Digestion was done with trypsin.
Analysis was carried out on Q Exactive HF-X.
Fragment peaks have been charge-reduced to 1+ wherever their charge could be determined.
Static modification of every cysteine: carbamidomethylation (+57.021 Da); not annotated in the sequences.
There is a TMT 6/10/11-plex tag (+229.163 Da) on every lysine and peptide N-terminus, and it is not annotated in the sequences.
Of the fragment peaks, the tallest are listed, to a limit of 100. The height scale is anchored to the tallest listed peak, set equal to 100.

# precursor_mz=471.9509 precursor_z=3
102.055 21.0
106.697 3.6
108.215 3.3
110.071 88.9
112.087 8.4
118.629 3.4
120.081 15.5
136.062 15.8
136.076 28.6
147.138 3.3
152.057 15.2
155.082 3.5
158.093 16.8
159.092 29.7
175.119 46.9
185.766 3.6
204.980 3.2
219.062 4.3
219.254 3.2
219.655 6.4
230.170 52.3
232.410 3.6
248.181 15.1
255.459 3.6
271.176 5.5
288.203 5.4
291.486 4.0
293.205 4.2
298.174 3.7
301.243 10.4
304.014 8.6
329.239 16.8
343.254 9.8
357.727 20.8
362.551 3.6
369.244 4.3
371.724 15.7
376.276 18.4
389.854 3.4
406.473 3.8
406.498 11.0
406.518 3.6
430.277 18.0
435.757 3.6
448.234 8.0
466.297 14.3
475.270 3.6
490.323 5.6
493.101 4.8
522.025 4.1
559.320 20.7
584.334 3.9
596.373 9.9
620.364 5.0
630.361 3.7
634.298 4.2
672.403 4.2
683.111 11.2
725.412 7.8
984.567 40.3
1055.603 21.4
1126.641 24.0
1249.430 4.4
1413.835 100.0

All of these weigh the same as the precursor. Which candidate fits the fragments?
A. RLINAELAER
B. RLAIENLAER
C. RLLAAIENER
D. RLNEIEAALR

Candidate D. The number of matched b and y ions is 2 for A, 2 for B, 2 for C and 10 for D.

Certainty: firm
Fragment assignments: y1 at 175.119, y2 at 288.203, y4 at 430.277, y5 at 559.320, y6 at 672.403, b4^2+ at 371.724, b6 at 984.567, b7 at 1055.603, b8 at 1126.641, b9^2+ at 620.364, y1-NH3 at 158.093, y2-NH3 at 271.176, b3-NH3 at 596.373, b4-NH3 at 725.412, precursor at 1413.835, immonium E at 102.055, immonium R-NH3 at 112.087, whole tag at 230.170